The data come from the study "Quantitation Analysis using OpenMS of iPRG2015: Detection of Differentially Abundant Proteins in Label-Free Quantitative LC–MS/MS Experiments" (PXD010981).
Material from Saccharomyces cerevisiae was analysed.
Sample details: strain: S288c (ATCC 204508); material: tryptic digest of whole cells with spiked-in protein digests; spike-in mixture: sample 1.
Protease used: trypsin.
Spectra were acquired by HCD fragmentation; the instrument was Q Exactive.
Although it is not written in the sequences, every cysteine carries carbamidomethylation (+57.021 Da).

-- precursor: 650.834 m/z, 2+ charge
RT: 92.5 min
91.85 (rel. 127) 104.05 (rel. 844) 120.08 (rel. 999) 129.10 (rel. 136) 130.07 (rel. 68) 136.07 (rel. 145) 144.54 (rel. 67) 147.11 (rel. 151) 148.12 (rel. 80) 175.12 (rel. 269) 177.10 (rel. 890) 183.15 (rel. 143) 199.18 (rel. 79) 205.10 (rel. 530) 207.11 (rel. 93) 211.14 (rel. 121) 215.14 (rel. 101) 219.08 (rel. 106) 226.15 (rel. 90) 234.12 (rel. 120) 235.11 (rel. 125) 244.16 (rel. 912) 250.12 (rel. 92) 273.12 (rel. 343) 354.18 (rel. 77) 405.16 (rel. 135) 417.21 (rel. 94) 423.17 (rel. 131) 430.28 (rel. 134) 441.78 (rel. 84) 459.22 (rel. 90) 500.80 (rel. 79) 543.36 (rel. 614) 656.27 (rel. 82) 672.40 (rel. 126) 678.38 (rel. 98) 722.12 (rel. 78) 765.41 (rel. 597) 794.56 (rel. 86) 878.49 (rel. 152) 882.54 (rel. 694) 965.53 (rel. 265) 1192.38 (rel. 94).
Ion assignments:
147.11,y1
244.16,y2
678.38,y6
765.41,y7
878.49,y8
965.53,y9
205.10,b2
423.17,b4
129.10,y1-H2O
226.15,y2-H2O
405.16,b4-H2O
177.10,a2
183.15,internal-LP-CO
207.11,internal-SF-CO
211.14,internal-LP
219.08,internal-MS
235.11,internal-SF
104.05,immonium M
120.08,immonium F
Peptide call: GFMSISFSSLPK, almost certain
Explained intensity: 63%
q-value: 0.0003
Observed mass: 1299.653 Da